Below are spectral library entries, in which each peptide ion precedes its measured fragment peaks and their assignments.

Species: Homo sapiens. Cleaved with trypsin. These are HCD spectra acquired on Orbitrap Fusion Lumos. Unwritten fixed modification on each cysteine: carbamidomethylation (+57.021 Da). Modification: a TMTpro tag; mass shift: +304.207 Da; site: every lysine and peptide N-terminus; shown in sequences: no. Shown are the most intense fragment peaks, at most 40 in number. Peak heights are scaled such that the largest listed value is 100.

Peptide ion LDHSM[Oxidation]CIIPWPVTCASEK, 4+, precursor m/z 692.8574
{169.133, 15} = int PV-CO
{171.076, 5}
{178.408, 82}
{197.128, 9} = int PV
{204.080, 5}
{242.113, 6}
{256.144, 18} = int PW-CO
{262.085, 8} = int TC
{280.165, 12} = int PVT-H2O
{284.139, 31} = int PW
{298.176, 12} = int PVT
{381.192, 6} = int PWP
{383.862, 6}
{451.320, 50} = y1
{452.730, 6} = b5++
{480.260, 4} = int PWPV
{487.241, 7}
{518.748, 7}
{532.745, 36} = b6++
{543.783, 16}
{550.389, 5}
{575.290, 31}
{580.363, 22} = y2
{589.287, 53} = b7++
{596.335, 4}
{613.830, 6}
{631.832, 11}
{645.829, 100} = b8++
{667.395, 52} = y3
{681.387, 12}
{681.889, 14}
{694.858, 9}
{738.432, 23} = y4
{773.398, 14}
{787.395, 18} = b10++
{898.462, 13} = y5
{999.511, 20} = y6
{1177.567, 6} = b7
{1226.653, 6} = b8-CH4SO
{1290.651, 29} = b8
Reliability: 0.99

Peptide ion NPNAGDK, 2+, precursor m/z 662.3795
{178.408, 42}
{230.170, 15}
{232.176, 4}
{233.180, 5}
{305.214, 13} = whole tag
{388.288, 7}
{391.262, 13} = a1
{419.257, 92} = b1
{451.320, 41} = y1
{453.254, 4} = y6++
{516.310, 4} = b2
{566.347, 8} = y2
{623.368, 23} = y3
{630.353, 15} = b3
{653.375, 4} = parent-H2O++
{653.867, 20} = parent-NH3++
{673.395, 4} = a4
{694.405, 19} = y4
{701.390, 14} = b4
{744.365, 6}
{745.365, 7}
{750.383, 7}
{758.411, 6} = b5
{808.448, 7} = y5
{873.439, 25} = b6
{891.450, 6}
{905.501, 100} = y6
{1019.544, 9}
{1094.589, 9}
{1145.593, 7}
{1146.590, 8}
{1149.604, 4}
{1150.607, 6}
{1151.609, 8}
{1161.624, 13}
{1162.617, 41}
{1163.615, 50}
{1166.625, 23}
{1167.628, 33}
{1168.632, 49}
Reliability: 0.99